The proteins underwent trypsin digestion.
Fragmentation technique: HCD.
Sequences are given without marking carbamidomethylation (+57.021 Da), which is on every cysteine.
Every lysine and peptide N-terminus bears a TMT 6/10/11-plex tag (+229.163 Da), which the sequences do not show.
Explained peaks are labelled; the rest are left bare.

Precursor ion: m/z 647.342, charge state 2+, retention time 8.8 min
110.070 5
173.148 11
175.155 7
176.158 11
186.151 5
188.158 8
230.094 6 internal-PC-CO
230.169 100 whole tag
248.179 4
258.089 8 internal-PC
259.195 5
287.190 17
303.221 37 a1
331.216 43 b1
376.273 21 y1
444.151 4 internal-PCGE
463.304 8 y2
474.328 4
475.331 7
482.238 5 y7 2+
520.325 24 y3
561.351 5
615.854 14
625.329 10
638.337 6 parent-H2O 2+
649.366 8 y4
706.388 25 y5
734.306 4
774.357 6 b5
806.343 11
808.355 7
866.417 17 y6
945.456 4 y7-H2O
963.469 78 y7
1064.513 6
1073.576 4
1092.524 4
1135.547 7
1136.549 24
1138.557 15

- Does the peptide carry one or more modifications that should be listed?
  Nope.

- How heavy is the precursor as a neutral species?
  Using (m/z − 1.00728) × 2, the mass is 1292.669 Da.

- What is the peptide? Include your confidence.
  TPCGEGSK [99%]